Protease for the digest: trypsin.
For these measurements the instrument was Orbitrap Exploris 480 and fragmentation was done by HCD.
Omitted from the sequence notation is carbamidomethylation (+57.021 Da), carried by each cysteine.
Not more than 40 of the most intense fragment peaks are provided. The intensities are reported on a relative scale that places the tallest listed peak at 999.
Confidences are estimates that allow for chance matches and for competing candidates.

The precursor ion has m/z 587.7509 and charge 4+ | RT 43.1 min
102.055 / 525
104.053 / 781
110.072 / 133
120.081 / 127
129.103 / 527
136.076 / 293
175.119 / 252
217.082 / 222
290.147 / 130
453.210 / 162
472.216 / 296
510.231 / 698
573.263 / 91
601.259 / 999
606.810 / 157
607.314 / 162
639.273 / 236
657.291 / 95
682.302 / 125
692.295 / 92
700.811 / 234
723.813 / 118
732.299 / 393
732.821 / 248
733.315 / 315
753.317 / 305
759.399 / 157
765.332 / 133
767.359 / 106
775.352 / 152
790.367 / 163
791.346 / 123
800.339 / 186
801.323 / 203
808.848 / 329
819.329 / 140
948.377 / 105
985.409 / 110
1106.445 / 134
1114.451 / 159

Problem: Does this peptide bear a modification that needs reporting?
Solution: No, nothing to report.

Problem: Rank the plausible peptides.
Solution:
1) READEMSESAKETMNEGYDR (0.99)

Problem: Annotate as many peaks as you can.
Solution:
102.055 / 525 Imm-E
104.053 / 781 Imm-M
110.072 / 133 unknown
120.081 / 127 unknown
129.103 / 527 unknown
136.076 / 293 Imm-Y
175.119 / 252 y1
217.082 / 222 int(SE)
290.147 / 130 y2
453.210 / 162 y3
472.216 / 296 b4
510.231 / 698 y4
573.263 / 91 a5
601.259 / 999 b5
606.810 / 157 unknown
607.314 / 162 unknown
639.273 / 236 y5
657.291 / 95 y11++
682.302 / 125 unknown
692.295 / 92 y12-NH3++
700.811 / 234 y12++
723.813 / 118 b13-H2O++
732.299 / 393 b6
732.821 / 248 b13++
733.315 / 315 unknown
753.317 / 305 y6
759.399 / 157 unknown
765.332 / 133 y13++
767.359 / 106 unknown
775.352 / 152 unknown
790.367 / 163 unknown
791.346 / 123 unknown
800.339 / 186 y14-NH3++
801.323 / 203 b7-H2O
808.848 / 329 y14++
819.329 / 140 b7
948.377 / 105 b8
985.409 / 110 y8
1106.445 / 134 b10
1114.451 / 159 y9

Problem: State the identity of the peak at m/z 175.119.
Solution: Identity of m/z 175.119: y1 - the last residue (R), charge 1+.

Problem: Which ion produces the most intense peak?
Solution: m/z: 601.259 | Ion: b5 | Description: the first 5 residues (READE), charge 1+

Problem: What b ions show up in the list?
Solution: b4, b5, b6, b7, b8, b10 and b13.